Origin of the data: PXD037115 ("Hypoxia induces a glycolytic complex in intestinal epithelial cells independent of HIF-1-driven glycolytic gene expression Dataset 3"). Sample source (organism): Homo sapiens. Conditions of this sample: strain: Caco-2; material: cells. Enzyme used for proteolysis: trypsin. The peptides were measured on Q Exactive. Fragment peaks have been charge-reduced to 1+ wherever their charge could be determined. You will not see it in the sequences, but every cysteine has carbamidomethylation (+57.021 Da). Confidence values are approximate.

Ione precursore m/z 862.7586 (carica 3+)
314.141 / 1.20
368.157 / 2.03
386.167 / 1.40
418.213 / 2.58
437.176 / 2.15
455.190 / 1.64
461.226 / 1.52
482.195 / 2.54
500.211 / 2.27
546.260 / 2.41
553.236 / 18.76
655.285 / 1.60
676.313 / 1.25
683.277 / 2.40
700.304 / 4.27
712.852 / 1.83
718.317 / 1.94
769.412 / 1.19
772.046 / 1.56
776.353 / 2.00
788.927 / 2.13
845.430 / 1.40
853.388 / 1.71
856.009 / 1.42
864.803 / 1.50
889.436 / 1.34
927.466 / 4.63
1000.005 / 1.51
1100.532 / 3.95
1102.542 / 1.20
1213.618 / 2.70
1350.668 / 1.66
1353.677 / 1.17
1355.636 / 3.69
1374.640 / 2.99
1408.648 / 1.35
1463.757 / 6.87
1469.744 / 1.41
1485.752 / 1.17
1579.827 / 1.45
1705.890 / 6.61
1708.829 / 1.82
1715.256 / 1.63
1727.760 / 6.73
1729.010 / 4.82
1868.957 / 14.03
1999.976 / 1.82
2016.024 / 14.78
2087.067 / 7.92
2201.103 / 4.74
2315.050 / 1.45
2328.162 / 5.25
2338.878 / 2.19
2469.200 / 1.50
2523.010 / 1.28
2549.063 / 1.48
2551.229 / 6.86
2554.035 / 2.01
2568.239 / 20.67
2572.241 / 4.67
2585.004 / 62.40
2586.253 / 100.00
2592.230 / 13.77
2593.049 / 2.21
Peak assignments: 546.26 is y4; 776.35 is y6; 889.44 is y7; 1100.53 is y9; 1213.62 is y10; 1350.67 is y11; 1463.76 is y12; 788.93 is y13 2+; 1705.89 is y14; 1868.96 is y15; 2016.02 is y16; 2087.07 is y17; 2201.10 is y18; 386.17 is b3; 500.21 is b4; 718.32 is b6; 1000.01 is y16-NH3 2+; 368.16 is b3-H2O; 482.20 is b4-H2O; 553.24 is b5-H2O; 700.30 is b6-H2O; 1355.64 is b11-H2O; 2586.25 is parent
Peptide: EQQNAFYEILHLPNLTEEQRN
Est. probability: 99%
Modified residues: none
Molecular formula: C113H172N32O38
Calculated monoisotopic mass: 2585.2510 Da
Source protein: Immunoglobulin G-binding protein A (spa, P38507)
Position in protein: 277-297
Protein's organism: Staphylococcus aureus
Measured neutral mass: 2585.254 Da
Termini: one end was not made by the enzyme
Order not fixed by the main ion series: E1-Q3, P13-N14, T16-E17, E18-N21